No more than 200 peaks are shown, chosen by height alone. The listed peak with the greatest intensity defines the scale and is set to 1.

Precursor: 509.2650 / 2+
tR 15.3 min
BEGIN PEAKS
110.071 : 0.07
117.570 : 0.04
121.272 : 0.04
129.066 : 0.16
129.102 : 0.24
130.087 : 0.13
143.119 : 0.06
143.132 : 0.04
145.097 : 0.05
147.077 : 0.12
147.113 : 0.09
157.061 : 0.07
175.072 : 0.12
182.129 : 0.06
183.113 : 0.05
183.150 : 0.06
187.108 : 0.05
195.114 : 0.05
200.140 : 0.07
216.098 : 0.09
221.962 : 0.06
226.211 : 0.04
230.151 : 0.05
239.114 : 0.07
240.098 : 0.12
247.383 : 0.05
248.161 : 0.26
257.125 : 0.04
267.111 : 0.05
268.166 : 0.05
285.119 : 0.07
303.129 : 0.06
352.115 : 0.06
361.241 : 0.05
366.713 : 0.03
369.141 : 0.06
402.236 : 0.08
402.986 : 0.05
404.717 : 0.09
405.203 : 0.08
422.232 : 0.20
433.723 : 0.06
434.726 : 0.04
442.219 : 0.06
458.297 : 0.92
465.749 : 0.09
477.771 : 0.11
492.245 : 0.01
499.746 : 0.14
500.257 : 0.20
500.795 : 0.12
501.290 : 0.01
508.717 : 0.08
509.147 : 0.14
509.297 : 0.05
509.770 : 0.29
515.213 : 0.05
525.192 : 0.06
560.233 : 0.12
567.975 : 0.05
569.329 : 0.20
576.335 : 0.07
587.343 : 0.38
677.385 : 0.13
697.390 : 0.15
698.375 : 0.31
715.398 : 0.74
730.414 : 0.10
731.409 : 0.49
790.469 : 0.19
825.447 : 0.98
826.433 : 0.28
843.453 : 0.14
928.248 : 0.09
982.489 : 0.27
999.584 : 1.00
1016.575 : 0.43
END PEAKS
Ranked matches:
1) SSQQEPITK 0.99
PTMs: none; Elemental formula: C42H72N12O17; Theoretical neutral mass: 1016.5138 Da; Precursor mass error: +1.6 ppm; Explained intensity: 52%; Bonds covered: 8 of 8; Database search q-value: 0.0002; Protein match: E3 ubiquitin-protein ligase RNF10 (RNF10, Q8N5U6); Measured neutral mass: 1016.515 Da
What each peak is:
129.10	y1-H2O+
130.09	y1-NH3+
147.08	a2+
147.11	y1+
157.06	b2-H2O+
175.07	b2+
216.10	internal SQ
230.15	y2-H2O+
248.16	y2+
257.13	internal QQ
285.12	b3-H2O+
303.13	b3+
361.24	y3+
422.23	y7++
458.30	y4+
465.75	y8++
500.26	p-H2O++
560.23	b5+
569.33	y5-H2O+
587.34	y5+
697.39	y6-H2O+
698.38	y6-NH3+
715.40	y6+
825.45	y7-H2O+
826.43	y7-NH3+
843.45	y7+

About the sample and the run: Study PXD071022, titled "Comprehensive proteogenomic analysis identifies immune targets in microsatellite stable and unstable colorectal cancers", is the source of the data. The analysed material came from Homo sapiens. The sample: material: primary tumor tissue (colon); clinical group: gastrointestinal stromal tumor; extract: HLA class I peptides (W6/32 immunoprecipitation). The samples were not digested with a protease. What were the spectra measured on? Orbitrap Ascend.